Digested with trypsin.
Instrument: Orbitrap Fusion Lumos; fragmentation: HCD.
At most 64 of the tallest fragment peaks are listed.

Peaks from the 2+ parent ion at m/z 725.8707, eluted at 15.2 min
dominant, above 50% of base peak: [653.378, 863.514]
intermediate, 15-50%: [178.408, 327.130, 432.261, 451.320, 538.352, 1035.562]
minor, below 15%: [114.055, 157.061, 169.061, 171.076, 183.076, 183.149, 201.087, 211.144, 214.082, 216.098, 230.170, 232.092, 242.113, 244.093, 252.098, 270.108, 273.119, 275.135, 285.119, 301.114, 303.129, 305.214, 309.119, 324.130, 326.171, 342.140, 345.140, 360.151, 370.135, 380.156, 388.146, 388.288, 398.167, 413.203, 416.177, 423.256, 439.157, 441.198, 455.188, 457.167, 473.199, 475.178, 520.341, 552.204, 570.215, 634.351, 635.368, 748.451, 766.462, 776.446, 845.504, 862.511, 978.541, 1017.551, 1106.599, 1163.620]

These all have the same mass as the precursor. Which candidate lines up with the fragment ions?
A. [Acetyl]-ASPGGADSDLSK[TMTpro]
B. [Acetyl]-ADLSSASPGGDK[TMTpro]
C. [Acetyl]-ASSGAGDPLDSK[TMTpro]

Final answer: C, [Acetyl]-ASSGAGDPLDSK[TMTpro]. Count of matched b and y ions: 5 for A, 2 for B and 14 for C.

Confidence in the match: near certain
Interpreted peaks: b1 114.055, b2-H2O 183.076, internal PL-CO 183.149, b2 201.087, internal PL 211.144, internal SSG-H2O 214.082, internal SGA 216.098, internal SSG 232.092, internal AGD 244.093, b3-H2O 270.108, internal SGAG 273.119, internal GAGD 301.114, internal SSGA 303.129, whole tag 305.214, internal DPL 326.171, b4-H2O 327.130, b4 345.140, b5-H2O 398.167, internal PLDS 413.203, b5 416.177, internal DPLD 441.198, y1 451.320, b6-H2O 455.188, b6 473.199, y2-H2O 520.341, y2 538.352, b7-H2O 570.215, y3-H2O 635.368, y3 653.378, y4-H2O 748.451, y4 766.462, y5-H2O 845.504, y5 863.514, y6 978.541, y7-H2O 1017.551, y7 1035.562, y8 1106.599, y9 1163.620